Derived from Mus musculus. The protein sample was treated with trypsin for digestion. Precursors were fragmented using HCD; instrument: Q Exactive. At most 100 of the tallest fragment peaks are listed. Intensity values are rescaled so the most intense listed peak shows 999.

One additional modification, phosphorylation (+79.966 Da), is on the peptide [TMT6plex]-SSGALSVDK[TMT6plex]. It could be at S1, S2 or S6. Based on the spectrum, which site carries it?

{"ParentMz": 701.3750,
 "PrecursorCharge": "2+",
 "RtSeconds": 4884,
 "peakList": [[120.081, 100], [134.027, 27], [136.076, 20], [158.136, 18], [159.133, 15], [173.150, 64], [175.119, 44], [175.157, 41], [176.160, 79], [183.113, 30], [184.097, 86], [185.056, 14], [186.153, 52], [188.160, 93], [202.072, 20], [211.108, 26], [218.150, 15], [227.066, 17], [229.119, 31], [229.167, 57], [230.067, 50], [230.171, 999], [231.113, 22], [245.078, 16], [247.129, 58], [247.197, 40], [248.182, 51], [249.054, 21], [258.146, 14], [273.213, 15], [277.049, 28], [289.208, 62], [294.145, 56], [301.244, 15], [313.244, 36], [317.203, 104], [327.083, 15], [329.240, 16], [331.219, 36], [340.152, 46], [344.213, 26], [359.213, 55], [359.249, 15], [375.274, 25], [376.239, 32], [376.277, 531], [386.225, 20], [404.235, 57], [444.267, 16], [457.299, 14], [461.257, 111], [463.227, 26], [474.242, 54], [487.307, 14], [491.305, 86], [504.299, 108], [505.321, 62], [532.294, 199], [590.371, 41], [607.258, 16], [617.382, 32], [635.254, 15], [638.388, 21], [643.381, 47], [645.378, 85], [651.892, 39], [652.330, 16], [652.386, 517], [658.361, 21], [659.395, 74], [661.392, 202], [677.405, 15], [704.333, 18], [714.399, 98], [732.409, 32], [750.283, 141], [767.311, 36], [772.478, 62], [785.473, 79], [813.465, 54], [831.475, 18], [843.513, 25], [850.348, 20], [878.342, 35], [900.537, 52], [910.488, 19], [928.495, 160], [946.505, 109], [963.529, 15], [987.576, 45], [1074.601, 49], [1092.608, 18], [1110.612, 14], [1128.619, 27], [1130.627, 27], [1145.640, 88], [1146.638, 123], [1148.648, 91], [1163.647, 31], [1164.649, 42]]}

[TMT6plex]-SSGALS[Phospho]VDK[TMT6plex], modified at S6. The ions b3 at 461.257, b4 at 532.294 and b5 at 645.378 fit S6 and not S2. Localization to S6 is in line with b1 at 317.203, b3 at 461.257 and b4 at 532.294; localization to S1 is not.

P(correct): 99%
Peak identities:
- tag ion, 230.171
- y1, 376.277
- precursor-H3PO4^2+, 652.386
- b4, 532.294
- b8-H3PO4, 928.495
- b3, 461.257
- a4, 504.299
- b1, 317.203
- b6-H3PO4, 714.399
- y2, 491.305
- b5, 645.378
- y4-H3PO4, 659.395
- y5-H3PO4, 772.478
- a1, 289.208
- b2, 404.235
- b7-H3PO4, 813.465
- y7-H3PO4, 900.537
- y8-H3PO4, 987.576
- y3, 590.371
- a2, 376.239
- a5, 617.382
- y6-H3PO4, 843.513
- b2-H2O, 386.225
- y1-NH3, 359.249